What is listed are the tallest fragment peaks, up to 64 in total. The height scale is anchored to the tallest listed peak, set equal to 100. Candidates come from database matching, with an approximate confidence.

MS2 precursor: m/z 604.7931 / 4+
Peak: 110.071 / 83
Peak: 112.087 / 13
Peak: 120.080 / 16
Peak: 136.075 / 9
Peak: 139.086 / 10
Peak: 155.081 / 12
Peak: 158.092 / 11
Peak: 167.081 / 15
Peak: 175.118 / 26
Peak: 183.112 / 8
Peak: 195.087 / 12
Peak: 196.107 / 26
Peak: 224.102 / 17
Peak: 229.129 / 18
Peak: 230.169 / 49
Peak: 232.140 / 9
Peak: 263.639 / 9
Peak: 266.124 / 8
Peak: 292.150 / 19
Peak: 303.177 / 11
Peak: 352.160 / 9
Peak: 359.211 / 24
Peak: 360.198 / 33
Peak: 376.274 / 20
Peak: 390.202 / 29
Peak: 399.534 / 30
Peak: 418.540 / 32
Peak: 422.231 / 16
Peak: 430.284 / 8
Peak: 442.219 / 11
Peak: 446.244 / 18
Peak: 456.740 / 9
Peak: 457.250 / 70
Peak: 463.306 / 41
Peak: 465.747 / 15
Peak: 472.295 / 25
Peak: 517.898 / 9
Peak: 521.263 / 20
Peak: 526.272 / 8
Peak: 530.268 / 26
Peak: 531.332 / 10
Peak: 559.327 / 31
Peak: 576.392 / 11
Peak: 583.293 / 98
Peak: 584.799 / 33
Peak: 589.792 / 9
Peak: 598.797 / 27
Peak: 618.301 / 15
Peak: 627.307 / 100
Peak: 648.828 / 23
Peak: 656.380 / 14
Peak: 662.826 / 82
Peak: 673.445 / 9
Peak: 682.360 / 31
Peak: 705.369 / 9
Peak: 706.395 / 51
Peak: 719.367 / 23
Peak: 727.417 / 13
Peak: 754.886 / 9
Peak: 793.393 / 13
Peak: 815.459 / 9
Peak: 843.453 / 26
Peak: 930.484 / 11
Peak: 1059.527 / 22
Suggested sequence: [TMT6plex]-ESLFHSEHGALAQVGS[Phospho]PGAGR
Estimated probability: 0.99
Alternative assignments: none
Molecular formula: C98[13C]4H160N30[15N]O35P; Explained intensity: 77%; Backbone bonds with an ion: 17 of 20; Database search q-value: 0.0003; From protein: C2 calcium-dependent domain-containing protein 4C (C2CD4C, Q8TF44); Protein positions: 163-183; Organism: Homo sapiens
Ion assignments: y1 175.118, y2 232.140, y3 303.177, y4 360.198, y5 457.250, y5++ 229.129, b1 359.211, b2 446.244, b3 559.327, b4 706.395, b5 843.453, b5++ 422.231, b6 930.484, b6++ 465.747, b7 1059.527, b7++ 530.268, b8++ 598.797, b8+++ 399.534, b9++ 627.307, b9+++ 418.540, b10++ 662.826, b10+++ 442.219, b11++ 719.367, b12++ 754.886, y1-NH3 158.092, y6-H3PO4 526.272, y6-H3PO4++ 263.639, y7-H3PO4 583.293, y7-H3PO4++ 292.150, y8-H3PO4 682.360, b6-H2O++ 456.740, b7-H2O++ 521.263, b8-H2O++ 589.792, b9-H2O++ 618.301, a3 531.332, a5 815.459, internal-PG 155.081, internal-HG 195.087, internal-HGA 266.124, imm H 110.071, imm R-NH3 112.087, imm F 120.080, whole tag 230.169

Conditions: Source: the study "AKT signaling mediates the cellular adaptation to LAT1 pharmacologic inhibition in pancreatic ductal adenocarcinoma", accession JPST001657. The sample was prepared from Homo sapiens. Proteins were proteolysed with trypsin. MS/MS acquired on Q Exactive.